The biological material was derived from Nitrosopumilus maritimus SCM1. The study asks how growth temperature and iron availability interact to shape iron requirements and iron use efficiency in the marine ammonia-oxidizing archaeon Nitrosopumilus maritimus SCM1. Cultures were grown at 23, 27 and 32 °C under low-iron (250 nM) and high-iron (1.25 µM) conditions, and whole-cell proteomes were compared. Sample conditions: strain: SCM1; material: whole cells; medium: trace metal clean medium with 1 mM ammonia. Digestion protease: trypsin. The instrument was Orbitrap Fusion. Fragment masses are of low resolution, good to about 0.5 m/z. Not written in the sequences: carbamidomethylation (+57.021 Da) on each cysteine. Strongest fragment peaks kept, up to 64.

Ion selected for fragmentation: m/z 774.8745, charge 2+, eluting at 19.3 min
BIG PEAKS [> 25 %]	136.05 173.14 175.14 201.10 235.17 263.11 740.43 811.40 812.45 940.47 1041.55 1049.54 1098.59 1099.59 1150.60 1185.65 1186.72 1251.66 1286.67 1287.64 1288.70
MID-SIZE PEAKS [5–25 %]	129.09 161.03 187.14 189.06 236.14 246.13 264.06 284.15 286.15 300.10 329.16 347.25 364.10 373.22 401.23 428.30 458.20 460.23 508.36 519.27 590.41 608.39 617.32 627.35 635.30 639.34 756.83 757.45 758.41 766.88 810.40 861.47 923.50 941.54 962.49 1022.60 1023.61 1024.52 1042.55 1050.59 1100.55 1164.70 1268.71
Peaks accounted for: 175.14 = y1 +R, 639.34 = y5, 740.43 = y6 +T, 811.40 = y7 +A, 940.47 = y8 +E, 1041.55 = y9 +T, 1098.59 = y10 +G, 1185.65 = y11 +S, 1286.67 = y12 +T, 263.11 = b2 +YV, 364.10 = b3 +T, 923.50 = y8-NH3, 235.17 = a2, 508.36 = y4 or b5, 812.45 = y7 M+1, 941.54 = y8 M+1, 1042.55 = y9 M+1, 1186.72 = y11 M+1, 1287.64 = y12 M+1
Suggested sequence: YVTSGTEATMYAVR 0.99
Mods: none | Formula: C67H105N17O23S | Monoisotopic mass: 1547.7290 Da | Precursor error: +3.5 ppm | Bonds covered: 9 of 13 | Protein: Aminotransferase class-III (Nmar_1017, A9A3I1) | Residues: 122-135 | Organism: Nitrosopumilus maritimus